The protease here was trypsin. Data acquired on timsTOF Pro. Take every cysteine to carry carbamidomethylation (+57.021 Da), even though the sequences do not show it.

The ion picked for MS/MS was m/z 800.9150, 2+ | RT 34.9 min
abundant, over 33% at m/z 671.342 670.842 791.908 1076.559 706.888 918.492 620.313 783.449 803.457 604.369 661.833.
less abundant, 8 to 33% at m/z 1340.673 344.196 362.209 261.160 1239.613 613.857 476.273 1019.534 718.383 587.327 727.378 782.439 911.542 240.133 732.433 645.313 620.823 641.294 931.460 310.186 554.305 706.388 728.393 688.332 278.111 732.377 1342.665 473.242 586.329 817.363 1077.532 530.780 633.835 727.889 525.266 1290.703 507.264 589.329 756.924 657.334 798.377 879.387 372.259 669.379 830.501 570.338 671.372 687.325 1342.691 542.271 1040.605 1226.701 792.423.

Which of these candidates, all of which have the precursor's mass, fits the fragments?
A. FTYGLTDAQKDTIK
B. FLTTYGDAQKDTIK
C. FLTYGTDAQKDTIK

C, FLTYGTDAQKDTIK.

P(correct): 99%
Interpreted peaks:
671.34 → y12^2 isotope
670.84 → y12^2
791.91 → prec-H2O^2
1076.56 → y10
918.49 → y8
620.31 → y11^2
803.46 → y7
604.37 → y5
661.83 → y12-H2O^2
1340.67 → y12
344.20 → b3-H2O
362.21 → b3
261.16 → b2
1239.61 → y11
476.27 → y4
1019.53 → y9
718.38 → y13-H2O^2
727.38 → y13^2
732.43 → y6
525.27 → b4
507.26 → b4-H2O
798.38 → b7